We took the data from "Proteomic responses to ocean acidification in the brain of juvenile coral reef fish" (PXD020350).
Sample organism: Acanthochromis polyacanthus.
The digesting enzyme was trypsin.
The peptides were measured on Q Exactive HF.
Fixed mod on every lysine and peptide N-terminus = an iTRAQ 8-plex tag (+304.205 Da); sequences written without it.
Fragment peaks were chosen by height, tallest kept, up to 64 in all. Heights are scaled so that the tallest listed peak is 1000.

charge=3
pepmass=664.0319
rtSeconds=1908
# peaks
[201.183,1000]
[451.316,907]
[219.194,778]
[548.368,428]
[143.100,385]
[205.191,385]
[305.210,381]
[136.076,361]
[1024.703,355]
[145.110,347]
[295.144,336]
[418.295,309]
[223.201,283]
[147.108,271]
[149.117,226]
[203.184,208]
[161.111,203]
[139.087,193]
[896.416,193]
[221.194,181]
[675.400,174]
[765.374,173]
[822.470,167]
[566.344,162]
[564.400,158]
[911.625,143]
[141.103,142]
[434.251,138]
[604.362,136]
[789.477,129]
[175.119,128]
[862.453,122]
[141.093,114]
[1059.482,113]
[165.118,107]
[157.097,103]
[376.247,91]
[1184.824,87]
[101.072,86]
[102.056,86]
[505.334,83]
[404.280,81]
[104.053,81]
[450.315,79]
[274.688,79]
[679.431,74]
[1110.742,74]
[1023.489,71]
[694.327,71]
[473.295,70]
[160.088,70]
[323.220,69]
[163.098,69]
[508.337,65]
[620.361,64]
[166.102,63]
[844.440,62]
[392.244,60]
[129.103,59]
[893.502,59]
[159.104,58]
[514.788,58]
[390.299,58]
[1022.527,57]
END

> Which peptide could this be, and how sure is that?
ALDAFAGETFDPK (0.99)

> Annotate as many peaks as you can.
y1 at 451.316; y2 at 548.368; intact tag at 305.210; b4 at 675.400; b5 at 822.470; b3 at 604.362; b1 at 376.247; imm E at 102.056; y2^2 at 274.688; b6 at 893.502; y6-18 at 1022.527

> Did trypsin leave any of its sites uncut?
There are none.

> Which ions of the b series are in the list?
b1, b3, b4, b5 and b6.

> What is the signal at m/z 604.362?
m/z 604.362 = b3; the first 3 residues (ALD), charge 1+.

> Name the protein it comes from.
Parvalbumin (A0A3Q1F343), residues 20 to 32.